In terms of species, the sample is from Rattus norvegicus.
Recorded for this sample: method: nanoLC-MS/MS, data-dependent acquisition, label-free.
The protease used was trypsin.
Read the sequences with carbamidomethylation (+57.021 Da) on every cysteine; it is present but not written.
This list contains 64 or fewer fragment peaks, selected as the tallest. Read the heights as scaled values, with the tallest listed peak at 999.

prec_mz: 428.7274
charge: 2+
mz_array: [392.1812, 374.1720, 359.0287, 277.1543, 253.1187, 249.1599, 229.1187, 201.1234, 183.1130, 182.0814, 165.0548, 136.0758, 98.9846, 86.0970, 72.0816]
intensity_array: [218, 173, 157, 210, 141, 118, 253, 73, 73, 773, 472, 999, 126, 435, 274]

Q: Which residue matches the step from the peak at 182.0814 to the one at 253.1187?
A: Taking the difference yields 71.0373, in agreement with alanine (A), residue mass 71.0371.

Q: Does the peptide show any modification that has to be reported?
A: Nope.

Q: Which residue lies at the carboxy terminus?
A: It is tyrosine (Y).

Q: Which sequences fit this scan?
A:
- EVYLVAY, strong

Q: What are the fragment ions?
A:
| m/z | ion |
|---|---|
| 182.0814 | y1 |
| 253.1187 | y2 |
| 229.1187 | b2 |
| 392.1812 | b3 |
| 374.1720 | b3-18 |
| 201.1234 | a2 |
| 249.1599 | internal YL-28 |
| 277.1543 | internal YL |
| 72.0816 | imm. V |
| 86.0970 | imm. L/I |
| 136.0758 | imm. Y |